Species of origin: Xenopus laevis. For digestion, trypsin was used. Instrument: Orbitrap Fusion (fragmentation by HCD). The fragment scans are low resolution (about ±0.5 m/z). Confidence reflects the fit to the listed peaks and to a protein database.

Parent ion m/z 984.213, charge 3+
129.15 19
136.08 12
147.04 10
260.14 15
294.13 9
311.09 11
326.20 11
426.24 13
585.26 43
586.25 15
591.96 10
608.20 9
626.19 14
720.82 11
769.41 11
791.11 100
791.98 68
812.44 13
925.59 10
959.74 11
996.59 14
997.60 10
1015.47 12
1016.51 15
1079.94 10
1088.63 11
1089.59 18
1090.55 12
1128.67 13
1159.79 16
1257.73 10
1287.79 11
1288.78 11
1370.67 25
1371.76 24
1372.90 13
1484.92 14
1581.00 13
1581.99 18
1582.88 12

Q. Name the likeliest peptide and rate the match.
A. (pyro)-QKADEAYLIGKGLPPVQAYLNIPDIIK, probability 0.99

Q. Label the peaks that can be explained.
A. {"147.04": "y1+", "260.14": "y2+", "585.26": "y5+", "812.44": "y7+", "925.59": "y8+", "1088.63": "y9+", "1159.79": "y10+", "1287.79": "y11+", "1581.00": "y14+", "791.11": "y14++", "311.09": "b3+", "426.24": "b4+", "626.19": "b6+", "1015.47": "b9+", "1257.73": "b12+", "1370.67": "b13+", "129.15": "y1-H2O+", "959.74": "y18-H2O++", "294.13": "b3-NH3+", "608.20": "b6-H2O+", "1016.51": "y19-NH3++ or y19-H2O++", "136.08": "immonium Y", "586.25": "y5+ M+1", "1371.76": "b13+ M+1"}

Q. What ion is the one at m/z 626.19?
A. Ion: b6+. m/z: 626.19. Corresponds to the first 6 residues (QKADEA), charge 1+.

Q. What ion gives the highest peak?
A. The peak at m/z 791.11 is assigned to y14++, which represents the last 14 residues (PPVQAYLNIPDIIK), charge 2+.

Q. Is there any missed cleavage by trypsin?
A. Missed after K2 and K11; count 2.